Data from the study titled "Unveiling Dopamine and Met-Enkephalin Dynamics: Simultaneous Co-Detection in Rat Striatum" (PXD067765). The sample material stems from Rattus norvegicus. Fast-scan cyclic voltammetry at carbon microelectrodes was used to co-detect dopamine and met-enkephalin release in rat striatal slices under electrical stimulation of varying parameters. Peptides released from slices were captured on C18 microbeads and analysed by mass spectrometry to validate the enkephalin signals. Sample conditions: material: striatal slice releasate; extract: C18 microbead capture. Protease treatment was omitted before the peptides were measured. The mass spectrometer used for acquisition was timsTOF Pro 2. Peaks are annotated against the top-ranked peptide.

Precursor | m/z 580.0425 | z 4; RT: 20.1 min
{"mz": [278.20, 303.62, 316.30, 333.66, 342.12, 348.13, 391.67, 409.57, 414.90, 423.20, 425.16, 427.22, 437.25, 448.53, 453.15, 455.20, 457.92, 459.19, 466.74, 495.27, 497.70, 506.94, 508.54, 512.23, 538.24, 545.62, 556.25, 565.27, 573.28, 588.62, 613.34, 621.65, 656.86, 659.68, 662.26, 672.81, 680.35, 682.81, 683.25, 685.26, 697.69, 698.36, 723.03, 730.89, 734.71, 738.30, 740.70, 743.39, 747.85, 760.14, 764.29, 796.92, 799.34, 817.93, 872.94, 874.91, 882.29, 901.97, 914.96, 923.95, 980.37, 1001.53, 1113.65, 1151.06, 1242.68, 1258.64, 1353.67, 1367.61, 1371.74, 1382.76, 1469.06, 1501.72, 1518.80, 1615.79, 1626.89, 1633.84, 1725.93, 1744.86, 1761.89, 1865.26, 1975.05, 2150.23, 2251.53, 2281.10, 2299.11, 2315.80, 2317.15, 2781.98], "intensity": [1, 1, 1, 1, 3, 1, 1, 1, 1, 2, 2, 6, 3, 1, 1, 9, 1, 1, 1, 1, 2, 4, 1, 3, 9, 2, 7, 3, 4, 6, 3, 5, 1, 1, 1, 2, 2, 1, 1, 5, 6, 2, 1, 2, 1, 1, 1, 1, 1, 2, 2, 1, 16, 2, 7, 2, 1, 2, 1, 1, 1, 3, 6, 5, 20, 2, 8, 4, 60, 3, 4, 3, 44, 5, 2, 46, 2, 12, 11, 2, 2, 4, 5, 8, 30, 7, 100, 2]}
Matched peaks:
1113.65  y9+
1242.68  y10+
414.90  y10+++
1371.74  y11+
457.92  y11+++
1518.80  y12+
506.94  y12+++
1633.84  y13+
1761.89  y14+
621.65  y15+++
697.69  y17+++
740.70  y18+++
342.12  b3+
455.20  b4+
556.25  b5+
799.34  b7+
698.36  y6-H2O+
613.34  y10-NH3++
1501.72  y12-NH3+
1615.79  y13-H2O+
1744.86  y14-NH3+
872.94  y14-NH3++
538.24  b5-H2O+
427.22  a4+
2317.15  parent+
First choice: PEDLTQDFEELKREERGLL
Match probability: 99%
Runners-up: nothing close
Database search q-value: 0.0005; Observed mass: 2316.141 Da